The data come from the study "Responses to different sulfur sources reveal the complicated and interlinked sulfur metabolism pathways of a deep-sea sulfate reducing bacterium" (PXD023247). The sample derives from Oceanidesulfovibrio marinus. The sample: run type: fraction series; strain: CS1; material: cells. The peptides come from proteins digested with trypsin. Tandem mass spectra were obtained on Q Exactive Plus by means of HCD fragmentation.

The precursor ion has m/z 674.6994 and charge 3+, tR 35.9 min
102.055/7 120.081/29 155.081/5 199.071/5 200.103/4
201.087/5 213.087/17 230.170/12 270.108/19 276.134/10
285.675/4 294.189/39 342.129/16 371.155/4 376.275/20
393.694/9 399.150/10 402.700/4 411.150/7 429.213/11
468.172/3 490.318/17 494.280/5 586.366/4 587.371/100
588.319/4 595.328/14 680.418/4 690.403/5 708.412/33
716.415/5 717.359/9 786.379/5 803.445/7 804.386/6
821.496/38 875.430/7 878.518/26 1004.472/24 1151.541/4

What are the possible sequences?
(tmt)-TYTLLGPDESEPNK(tmt) (very strong)

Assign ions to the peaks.
102.06 = imm E | 155.08 = GP internal | 213.09 = PD internal | 230.17 = intact tag | 270.11 = GPD internal | 285.68 = y3-NH3++ | 294.19 = y3++ | 342.13 = PDE internal | 376.28 = y1 | 399.15 = GPDE internal | 490.32 = y2 | 494.28 = b2 | 587.37 = y3 | 595.33 = b3 | 680.42 = a4 | 690.40 = b4-H2O | 708.41 = b4 | 716.42 = y4 | 803.45 = y5 | 821.50 = b5 | 878.52 = b6

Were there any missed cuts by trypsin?
None present.

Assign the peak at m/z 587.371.
m/z 587.371 represents y3, namely the last 3 residues (PNK), charge 1+.

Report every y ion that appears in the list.
y1, y2, y3, y4 and y5.